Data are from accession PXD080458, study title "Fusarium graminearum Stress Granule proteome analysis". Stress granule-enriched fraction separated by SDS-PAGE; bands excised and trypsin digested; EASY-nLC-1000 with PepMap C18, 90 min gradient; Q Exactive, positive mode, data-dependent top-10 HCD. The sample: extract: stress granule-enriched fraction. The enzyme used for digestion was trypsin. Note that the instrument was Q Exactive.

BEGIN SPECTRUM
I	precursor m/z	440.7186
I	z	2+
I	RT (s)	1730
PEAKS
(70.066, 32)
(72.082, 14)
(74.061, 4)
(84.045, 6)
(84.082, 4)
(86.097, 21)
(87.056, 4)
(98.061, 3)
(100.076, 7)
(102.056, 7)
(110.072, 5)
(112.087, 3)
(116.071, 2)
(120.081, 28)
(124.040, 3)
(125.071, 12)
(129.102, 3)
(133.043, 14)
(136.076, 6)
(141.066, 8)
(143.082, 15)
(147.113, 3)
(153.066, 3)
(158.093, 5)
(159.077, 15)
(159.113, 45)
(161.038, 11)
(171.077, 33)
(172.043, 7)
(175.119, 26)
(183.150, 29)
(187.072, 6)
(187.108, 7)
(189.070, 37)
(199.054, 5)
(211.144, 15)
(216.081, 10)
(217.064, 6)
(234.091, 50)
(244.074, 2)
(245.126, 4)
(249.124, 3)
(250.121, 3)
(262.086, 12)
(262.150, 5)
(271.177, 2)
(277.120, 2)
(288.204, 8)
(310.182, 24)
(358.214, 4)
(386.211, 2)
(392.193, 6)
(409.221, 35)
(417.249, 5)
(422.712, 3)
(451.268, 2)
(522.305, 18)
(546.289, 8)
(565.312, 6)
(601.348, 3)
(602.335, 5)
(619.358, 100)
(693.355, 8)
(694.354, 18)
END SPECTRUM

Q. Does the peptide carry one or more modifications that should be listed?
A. Yes, report carbamidomethylation on C1.

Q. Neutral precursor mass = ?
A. 879.423 Da. Working: subtract the proton mass 1.00728 from the m/z, then multiply by 2.

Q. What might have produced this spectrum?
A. C[Carbamidomethyl]TPIFSR (0.90)

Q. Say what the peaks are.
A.
y1 175.119
y2 262.150
y3 409.221
y4 522.305
y5 619.358
y5^2 310.182
b2 262.086
y1-17 158.093
y2-17 245.126
y3-17 392.193
y5-18 601.348
y5-17 602.335
b2-18 244.074
a1 133.043
a2 234.091
int PI-28 183.150
int PI 211.144
int PIF 358.214
immonium P 70.066
immonium T 74.061
immonium L/I 86.097
immonium R-17 112.087
immonium F 120.081

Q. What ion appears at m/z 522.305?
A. Ion y4 is the peak at m/z 522.305: the last 4 residues (IFSR), charge 1+.

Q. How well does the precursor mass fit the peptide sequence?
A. The expected m/z is 440.7209, making the error -5.2 ppm.

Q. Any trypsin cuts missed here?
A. No missed cleavages.